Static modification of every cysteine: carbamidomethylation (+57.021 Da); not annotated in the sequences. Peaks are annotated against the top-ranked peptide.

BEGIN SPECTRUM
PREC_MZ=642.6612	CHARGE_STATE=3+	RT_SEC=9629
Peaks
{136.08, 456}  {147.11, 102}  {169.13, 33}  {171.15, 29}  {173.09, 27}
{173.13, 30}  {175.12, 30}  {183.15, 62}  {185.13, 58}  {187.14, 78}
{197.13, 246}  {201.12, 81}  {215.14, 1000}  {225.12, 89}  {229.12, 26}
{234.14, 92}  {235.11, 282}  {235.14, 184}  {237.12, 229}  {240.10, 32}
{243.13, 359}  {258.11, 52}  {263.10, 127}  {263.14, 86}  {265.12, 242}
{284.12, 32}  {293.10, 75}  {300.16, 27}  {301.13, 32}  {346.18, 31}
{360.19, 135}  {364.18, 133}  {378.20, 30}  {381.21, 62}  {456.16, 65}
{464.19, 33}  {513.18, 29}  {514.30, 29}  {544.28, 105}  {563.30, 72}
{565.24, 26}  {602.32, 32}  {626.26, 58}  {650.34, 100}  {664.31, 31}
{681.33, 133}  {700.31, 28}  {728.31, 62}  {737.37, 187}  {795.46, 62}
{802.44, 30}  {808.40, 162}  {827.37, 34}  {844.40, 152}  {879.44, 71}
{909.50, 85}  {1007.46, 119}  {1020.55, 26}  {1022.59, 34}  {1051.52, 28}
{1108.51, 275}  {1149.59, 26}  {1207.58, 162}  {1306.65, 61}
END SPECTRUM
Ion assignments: 147.11 y1 +K; 234.14 y2 +S; 381.21 y3 +F; 544.28 y4 +Y; 681.33 y5 +H; 844.40 y6 +Y; 1007.46 y7 +Y; 1108.51 y8 +T; 1207.58 y9 +V; 1306.65 y10 +V; 243.13 b2 +[Acetyl]-SI; 364.18 y3-NH3; 664.31 y5-NH3; 827.37 y6-NH3; 225.12 b2-H2O; 602.32 b5-H2O; 215.14 a2; 173.13 internal-VT-CO; 201.12 internal-VT; 235.11 internal-FS; 235.14 internal-YV-CO; 237.12 internal-TY-CO; 263.14 internal-YV; 265.12 internal-TY; 301.13 internal-YH; 360.19 internal-ITY-H2O; 378.20 internal-ITY; 464.19 internal-YYH; 565.24 internal-TYYH; 136.08 immonium Y
Match: [Acetyl]-SIITYVVTYYHYFSK, probable
Mods: acetylation on the N-terminus
Chemical formula: C95H132N18O25
Monoisotopic mass: 1924.9611 Da
Mass error: +0.3 ppm
Share of listed intensity explained: 69%
Bond coverage: 11 of 14
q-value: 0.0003
Organism: Mus musculus
Neutral mass: 1924.962 Da

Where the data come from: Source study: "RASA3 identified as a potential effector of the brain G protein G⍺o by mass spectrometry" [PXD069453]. Origin (species): Mus musculus. Peptides were produced with trypsin as the protease. Instrument: Q Exactive Plus (fragmentation by HCD).